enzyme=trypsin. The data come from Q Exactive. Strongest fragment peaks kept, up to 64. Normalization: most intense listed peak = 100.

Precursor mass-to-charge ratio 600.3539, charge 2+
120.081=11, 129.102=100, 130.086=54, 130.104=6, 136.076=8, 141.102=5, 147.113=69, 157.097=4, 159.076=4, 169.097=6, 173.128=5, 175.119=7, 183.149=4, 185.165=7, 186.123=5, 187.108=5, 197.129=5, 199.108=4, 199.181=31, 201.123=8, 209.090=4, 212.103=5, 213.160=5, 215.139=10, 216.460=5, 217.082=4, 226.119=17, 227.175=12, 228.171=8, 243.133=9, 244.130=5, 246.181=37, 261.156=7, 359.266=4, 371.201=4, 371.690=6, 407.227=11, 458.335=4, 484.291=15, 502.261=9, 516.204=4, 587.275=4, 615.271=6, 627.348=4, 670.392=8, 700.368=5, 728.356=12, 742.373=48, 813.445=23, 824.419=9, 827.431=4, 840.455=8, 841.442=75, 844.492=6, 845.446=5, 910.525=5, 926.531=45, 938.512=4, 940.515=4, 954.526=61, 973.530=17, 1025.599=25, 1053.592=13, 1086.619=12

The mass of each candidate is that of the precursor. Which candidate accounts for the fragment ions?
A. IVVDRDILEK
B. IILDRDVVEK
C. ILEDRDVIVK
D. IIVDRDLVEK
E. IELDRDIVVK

ILEDRDVIVK (C). The b and y ions that match come to 4 for A, 5 for B, 14 for C, 5 for D and 11 for E.

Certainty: strong
Fragment matches:
- 129.102: y1-18
- 130.086: y1-17
- 130.104: y1-18 M+1
- 147.113: y1
- 185.165: VI-28 internal
- 199.181: a2
- 213.160: VI internal
- 215.139: LE-28 internal
- 227.175: b2
- 228.171: y2-18
- 243.133: LE internal
- 246.181: y2
- 359.266: y3
- 371.201: RDV internal
- 371.690: b6^2
- 458.335: y4
- 484.291: RDVI internal
- 516.204: EDRD internal
- 627.348: b5
- 742.373: b6
- 813.445: a7
- 824.419: b7-17
- 841.442: b7
- 844.492: y7
- 926.531: a8
- 954.526: b8
- 973.530: y8
- 1025.599: a9
- 1053.592: b9
- 1086.619: y9